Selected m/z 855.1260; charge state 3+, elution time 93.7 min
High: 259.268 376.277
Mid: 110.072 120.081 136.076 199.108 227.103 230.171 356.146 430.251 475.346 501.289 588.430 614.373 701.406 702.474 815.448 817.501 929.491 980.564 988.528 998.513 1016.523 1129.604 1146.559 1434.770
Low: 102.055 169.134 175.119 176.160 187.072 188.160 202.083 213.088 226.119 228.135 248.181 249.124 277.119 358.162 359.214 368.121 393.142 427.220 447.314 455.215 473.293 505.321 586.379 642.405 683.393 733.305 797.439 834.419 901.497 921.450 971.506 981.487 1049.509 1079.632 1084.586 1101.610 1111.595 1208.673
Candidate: (tmt)-EAALSNNSIPEEVYDNLVK(tmt)
Probability: 0.99
Other candidates: n/a
Modified residues: a TMT 6/10/11-plex tag on the N-terminus and a TMT 6/10/11-plex tag on K19
Formula: C107[13C]8H185N25[15N]2O38
Calculated monoisotopic mass: 2562.3583 Da
Species: Bacillus subtilis
Neutral mass: 2562.356 Da
Identified fragments:
immonium E	102.055
immonium Y	136.076
int(PE-CO)	199.108
int(SN)	202.083
int(PE)	227.103
int(NL)	228.135
tag ion	230.171
int(PEE)	356.146
int(EEV)	358.162
b1	359.214
y1	376.277
int(YDN)	393.142
int(SIPE)	427.220
b2	430.251
int(PEEV)	455.215
a3	473.293
y2	475.346
b3	501.289
a4	586.379
y3	588.430
b4	614.373
b5-H2O	683.393
b5	701.406
y4	702.474
int(PEEVYD)	733.305
b6-H2O	797.439
b6	815.448
y5	817.501
a7	901.497
b7	929.491
y6	980.564
a8	988.528
b8-H2O	998.513
b8	1016.523
y7	1079.632
a9	1101.610
b9-H2O	1111.595
b9	1129.604
y8	1208.673
y10	1434.770

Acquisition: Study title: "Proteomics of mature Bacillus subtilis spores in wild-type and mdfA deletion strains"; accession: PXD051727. The sample was sourced from Bacillus subtilis PY79. Sample conditions: strain: PY79; material: mature spores; extract: high pH reversed-phase peptide fraction; fraction: 3. Proteolysis: trypsin. Measurements were performed with Orbitrap Fusion as the instrument.